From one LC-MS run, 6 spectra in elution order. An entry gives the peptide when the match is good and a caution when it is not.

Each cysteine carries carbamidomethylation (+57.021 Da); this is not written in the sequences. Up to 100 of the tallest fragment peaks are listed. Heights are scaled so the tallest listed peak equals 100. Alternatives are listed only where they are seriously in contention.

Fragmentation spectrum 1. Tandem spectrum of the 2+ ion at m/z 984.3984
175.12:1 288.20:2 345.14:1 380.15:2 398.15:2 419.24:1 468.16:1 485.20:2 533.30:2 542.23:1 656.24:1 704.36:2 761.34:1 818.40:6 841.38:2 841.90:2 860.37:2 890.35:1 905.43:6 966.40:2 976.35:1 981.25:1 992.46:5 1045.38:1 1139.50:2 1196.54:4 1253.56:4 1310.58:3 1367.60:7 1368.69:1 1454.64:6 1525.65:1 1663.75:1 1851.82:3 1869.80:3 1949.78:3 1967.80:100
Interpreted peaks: 175.12 is y1; 288.20 is y2; 345.14 is b4-H3PO4; 419.24 is y3; 533.30 is y4; 704.36 is y6; 818.40 is y8; 841.38 is y19-H3PO4^2+; 890.35 is y19^2+; 905.43 is y9; 976.35 is b11; 992.46 is y10; 1196.54 is y12; 1253.56 is y13; 1310.58 is y14; 1367.60 is y15; 1454.64 is y16; 1967.80 is p
Best hit: TSSS[+79.9663]ASGGGGFSSGGGNNMLR
Confidence: low
Alternative assignments: TSS[+79.9663]SASGGGGFSSGGGNNMLR, very low
These differ only in where the modification sits.

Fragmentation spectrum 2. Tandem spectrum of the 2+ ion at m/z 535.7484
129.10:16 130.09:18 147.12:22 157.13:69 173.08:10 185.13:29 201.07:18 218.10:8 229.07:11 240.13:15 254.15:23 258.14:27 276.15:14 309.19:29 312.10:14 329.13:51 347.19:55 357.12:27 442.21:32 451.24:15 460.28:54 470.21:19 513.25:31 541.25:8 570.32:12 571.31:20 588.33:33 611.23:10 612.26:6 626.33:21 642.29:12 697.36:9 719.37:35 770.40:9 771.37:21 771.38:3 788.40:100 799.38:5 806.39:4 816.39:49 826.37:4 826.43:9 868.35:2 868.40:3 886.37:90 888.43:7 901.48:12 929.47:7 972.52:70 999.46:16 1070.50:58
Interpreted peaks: 129.10 is y1-H2O; 157.13 is a2; 185.13 is b2; 254.15 is b3-H3PO4; 258.14 is y2-H2O; 276.15 is y2; 347.19 is y3; 451.24 is y8-H3PO4^2+; 460.28 is y4; 513.25 is b5-H3PO4; 570.32 is y5-H2O; 571.31 is y5-NH3; 588.33 is y5; 611.23 is b5; 626.33 is b6-H3PO4; 697.36 is b7-H3PO4; 719.37 is y6; 788.40 is y7-H3PO4; 826.43 is b8-H3PO4; 868.35 is y7-H2O; 886.37 is y7; 901.48 is y8-H3PO4; 999.46 is y8; 1070.50 is p
Best hit: ALS[+79.9663]MQLAEK
Confidence: very high
Mass error: -5.3 ppm
Matched intensity: 61%
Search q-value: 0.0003

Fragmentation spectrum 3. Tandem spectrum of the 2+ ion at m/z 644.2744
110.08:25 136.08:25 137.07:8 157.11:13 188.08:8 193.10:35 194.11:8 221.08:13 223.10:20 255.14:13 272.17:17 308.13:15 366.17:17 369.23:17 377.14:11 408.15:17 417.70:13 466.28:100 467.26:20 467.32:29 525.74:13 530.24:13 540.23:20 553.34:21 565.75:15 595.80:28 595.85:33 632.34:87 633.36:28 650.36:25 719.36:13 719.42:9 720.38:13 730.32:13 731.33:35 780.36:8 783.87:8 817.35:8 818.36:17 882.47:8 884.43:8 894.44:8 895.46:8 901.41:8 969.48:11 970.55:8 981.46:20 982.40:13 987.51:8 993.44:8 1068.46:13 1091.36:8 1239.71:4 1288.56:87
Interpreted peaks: 136.08 is immonium Y; 255.14 is y2-NH3; 272.17 is y2; 308.13 is b3; 369.23 is y3; 466.28 is y4; 632.34 is y6-H2O; 650.36 is y6; 817.35 is y7; 969.48 is y9-H3PO4
Best hit: GYSYS[+79.9663]PSPPPR
Confidence: low
Alternative assignments: GYSYSPS[+79.9663]PPPR, low
These differ only in where the modification sits.

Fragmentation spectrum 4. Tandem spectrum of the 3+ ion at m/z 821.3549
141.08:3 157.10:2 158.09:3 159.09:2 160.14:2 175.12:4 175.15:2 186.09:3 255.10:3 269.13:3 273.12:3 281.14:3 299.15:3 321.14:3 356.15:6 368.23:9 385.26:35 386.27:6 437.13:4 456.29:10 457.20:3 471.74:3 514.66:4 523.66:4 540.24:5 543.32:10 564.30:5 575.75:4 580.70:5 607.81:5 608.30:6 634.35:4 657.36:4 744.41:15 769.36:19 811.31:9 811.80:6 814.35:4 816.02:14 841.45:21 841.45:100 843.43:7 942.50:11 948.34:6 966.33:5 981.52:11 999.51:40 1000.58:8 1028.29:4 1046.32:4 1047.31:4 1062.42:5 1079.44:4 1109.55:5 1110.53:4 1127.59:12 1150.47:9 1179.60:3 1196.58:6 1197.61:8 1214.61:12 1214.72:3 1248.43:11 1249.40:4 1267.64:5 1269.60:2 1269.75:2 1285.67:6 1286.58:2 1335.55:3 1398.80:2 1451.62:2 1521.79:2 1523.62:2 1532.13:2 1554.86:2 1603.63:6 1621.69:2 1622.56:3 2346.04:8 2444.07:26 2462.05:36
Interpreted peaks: 158.09 is a2; 175.12 is y1; 273.12 is b3; 356.15 is b4-H2O; 368.23 is y3-NH3; 385.26 is y3; 437.13 is internal SDM[+15.9949]S; 456.29 is y4; 457.20 is internal PSNSA; 543.32 is y5; 564.30 is y11^2+; 607.81 is y12^2+; 657.36 is y6; 744.41 is y7; 841.45 is y8; 942.50 is y9; 966.33 is b10-H3PO4; 981.52 is y10-H2O; 999.51 is y10; 1046.32 is b10-H2O; 1047.31 is b10-NH3; 1079.44 is b11-H3PO4; 1109.55 is y11-H2O; 1110.53 is y11-NH3; 1127.59 is y11; 1150.47 is b12-H3PO4; 1197.61 is y12-NH3; 1214.61 is y12; 1248.43 is b12; 1267.64 is y13-H2O; 1285.67 is y13; 1523.62 is b16-H3PO4; 2462.05 is p
Best hit: NASTS[+79.9663]SDM[+15.9949]SSLASQGTPSNSAPLR
Confidence: very low
Alternative assignments: NAST[+79.9663]SSDM[+15.9949]SSLASQGTPSNSAPLR, very low; NASTSS[+79.9663]DM[+15.9949]SSLASQGTPSNSAPLR, very low; NASTSSDM[+15.9949]S[+79.9663]SLASQGTPSNSAPLR, very low
These differ only in where the modification sits.

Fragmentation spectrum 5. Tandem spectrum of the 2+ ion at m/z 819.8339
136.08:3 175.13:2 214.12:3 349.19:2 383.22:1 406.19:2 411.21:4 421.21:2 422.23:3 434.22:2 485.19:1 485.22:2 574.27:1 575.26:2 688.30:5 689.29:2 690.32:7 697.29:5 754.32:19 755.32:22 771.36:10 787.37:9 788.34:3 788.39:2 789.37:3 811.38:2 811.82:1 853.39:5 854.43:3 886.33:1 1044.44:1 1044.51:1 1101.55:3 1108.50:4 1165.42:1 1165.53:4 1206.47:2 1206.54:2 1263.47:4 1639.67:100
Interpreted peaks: 136.08 is immonium Y; 214.12 is b3; 485.22 is y3; 688.30 is b9-H3PO4; 690.32 is y6-CH4SO; 697.29 is y5; 754.32 is y6; 787.37 is b10-H3PO4; 853.39 is y7
Best hit: GGVYGGGS[+79.9663]AVGPDYM[+15.9949]R
Confidence: high
Mass error: -0.8 ppm
Matched intensity: 23%

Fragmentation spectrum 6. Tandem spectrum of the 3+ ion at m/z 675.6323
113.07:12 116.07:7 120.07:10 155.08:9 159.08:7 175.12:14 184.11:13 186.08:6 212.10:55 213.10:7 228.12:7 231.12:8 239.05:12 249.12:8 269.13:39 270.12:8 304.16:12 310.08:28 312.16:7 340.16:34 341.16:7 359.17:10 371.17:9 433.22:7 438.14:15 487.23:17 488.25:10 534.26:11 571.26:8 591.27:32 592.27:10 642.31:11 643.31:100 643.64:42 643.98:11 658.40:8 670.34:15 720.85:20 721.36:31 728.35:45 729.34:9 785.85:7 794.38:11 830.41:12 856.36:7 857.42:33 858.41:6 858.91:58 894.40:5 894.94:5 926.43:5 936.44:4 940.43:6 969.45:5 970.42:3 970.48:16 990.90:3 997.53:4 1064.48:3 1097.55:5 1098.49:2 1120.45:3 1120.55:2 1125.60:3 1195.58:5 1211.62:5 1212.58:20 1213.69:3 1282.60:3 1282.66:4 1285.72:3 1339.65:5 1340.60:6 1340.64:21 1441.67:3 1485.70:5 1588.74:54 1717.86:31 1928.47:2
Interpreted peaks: 175.12 is y1; 212.10 is b3-H3PO4; 239.05 is b2; 269.13 is b4-H3PO4; 304.16 is y2; 310.08 is b3; 340.16 is b5-H3PO4; 438.14 is b5; 487.23 is b6-H3PO4; 534.26 is y4; 591.27 is y5; 720.85 is y14^2+; 785.85 is y15-NH3^2+; 794.38 is y15^2+; 858.41 is y17^2+; 1097.55 is y9; 1282.60 is y12; 1339.65 is y13
Best hit: S[+79.9663]AAGAFTGAGGQLQHGTEER
Confidence: very high
Mass error: +0.1 ppm
Matched intensity: 29%
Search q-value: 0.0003

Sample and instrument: Conditions of this sample: organism: Hordeum vulgare; material: seed embryo; extract: phosphopeptide enrichment (HAMMOC). Digestion protease: trypsin. Mass spectrometer: TripleTOF 5600.